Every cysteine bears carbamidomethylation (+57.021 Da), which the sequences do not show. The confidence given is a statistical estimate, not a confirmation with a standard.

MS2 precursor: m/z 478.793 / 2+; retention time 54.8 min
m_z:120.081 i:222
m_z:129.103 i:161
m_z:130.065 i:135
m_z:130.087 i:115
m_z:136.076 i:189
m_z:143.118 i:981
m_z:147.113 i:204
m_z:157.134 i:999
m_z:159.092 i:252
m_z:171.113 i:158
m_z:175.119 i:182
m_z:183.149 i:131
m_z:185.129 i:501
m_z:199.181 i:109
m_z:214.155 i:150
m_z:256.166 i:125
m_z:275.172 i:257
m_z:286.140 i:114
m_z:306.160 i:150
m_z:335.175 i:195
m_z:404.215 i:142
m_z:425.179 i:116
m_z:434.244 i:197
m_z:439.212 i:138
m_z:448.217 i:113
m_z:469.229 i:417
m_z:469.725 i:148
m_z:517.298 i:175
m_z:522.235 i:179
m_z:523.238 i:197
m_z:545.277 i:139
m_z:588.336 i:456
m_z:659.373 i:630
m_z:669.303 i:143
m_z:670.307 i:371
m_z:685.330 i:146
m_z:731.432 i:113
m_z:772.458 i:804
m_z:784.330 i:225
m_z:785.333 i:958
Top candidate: AILAALEAGK [0.99]
Chemical formula: C43H77N11O13; Calculated monoisotopic mass: 955.5702 Da; Backbone bonds with an ion: 7 of 9; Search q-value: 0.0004; Stretches of unproven order: A1-I2, A8-G9
Annotated peaks: 147.113 -> y_1, 275.172 -> y_3, 404.215 -> y_4, 517.298 -> y_5, 588.336 -> y_6, 659.373 -> y_7, 772.458 -> y_8, 185.129 -> b_2, 129.103 -> y_1-H2O, 130.087 -> y_1-NH3, 157.134 -> a_2, 256.166 -> int LAA

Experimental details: Sample organism: Moorella thermoacetica ATCC 39073. Conditions of this sample: strain: ATCC 39073. Enzymatic digestion was performed using trypsin. Acquired on Orbitrap Fusion Lumos with HCD.